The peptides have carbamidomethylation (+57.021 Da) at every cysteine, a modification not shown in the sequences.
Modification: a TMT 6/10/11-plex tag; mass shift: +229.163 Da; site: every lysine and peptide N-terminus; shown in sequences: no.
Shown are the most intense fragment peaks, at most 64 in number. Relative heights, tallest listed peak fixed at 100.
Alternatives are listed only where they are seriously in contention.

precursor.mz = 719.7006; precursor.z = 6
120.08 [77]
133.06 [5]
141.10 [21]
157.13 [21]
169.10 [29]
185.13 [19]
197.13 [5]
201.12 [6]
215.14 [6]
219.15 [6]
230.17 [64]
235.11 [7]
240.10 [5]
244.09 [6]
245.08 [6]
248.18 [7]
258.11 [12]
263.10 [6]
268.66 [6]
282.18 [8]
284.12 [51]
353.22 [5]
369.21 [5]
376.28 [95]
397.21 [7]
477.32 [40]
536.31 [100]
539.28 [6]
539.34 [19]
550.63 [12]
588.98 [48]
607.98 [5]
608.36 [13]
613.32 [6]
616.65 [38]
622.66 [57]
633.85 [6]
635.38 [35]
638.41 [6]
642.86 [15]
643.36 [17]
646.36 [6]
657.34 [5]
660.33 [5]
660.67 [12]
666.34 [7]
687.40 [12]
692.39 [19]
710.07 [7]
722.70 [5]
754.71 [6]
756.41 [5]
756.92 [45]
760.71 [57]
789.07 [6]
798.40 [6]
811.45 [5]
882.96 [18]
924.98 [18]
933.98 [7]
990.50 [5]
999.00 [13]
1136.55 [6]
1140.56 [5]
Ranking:
1. KAHCLSEVEHDTMPADLPAIAADFVEDQEVCK	0.90
Modifications: only the fixed ones | Calculated mass: 4312.1423 Da | Precursor mass error: +4.1 ppm | Backbone bonds with an ion: 13 of 31 | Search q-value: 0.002 | Protein: Albumin (Alb, P07724) | Protein's organism: Mus musculus | Measured neutral mass: 4312.160 Da | Order not shown by the fragments: K1-E7, P14-D16, P18-V25, E26-E29
Labelled peaks: y2 536.31 | y1 376.28 | immonium F 120.08 | intact tag 230.17 | b12+++ 622.66 | b16+++ 760.71 | int. PAD 284.12 | b11+++ 588.98 | b9++ 756.92 | y3 635.38 | int. PA 169.10 | int. PA-CO 141.10 | int. AI-CO 157.13 | int. AI 185.13 | b8++ 692.39 | b11++ 882.96 | b7++ M+1 643.36 | b7++ 642.86 | b13++ 999.00 | b10+++ 550.63 | int. QE 258.11 | int. LPA 282.18 | int. DF-CO 235.11 | b13+++ 666.34 | int. PADL 397.21 | b17+++ 798.40 | int. DQ 244.09 | int. DF 263.10 | y2++ 268.66 | int. ED 245.08 | int. PAIAAD 539.28 | b7-H2O++ 633.85 | int. LS 201.12 | y7 1136.55 | int. PAIA 353.22 | b16++ 1140.56 | int. QE-H2O 240.10

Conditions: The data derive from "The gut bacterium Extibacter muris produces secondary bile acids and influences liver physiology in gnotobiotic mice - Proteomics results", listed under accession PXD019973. Sample species: Mus musculus. Sample conditions: material: liver. Digestion: trypsin. The experiment used Q Exactive HF as its mass spectrometer.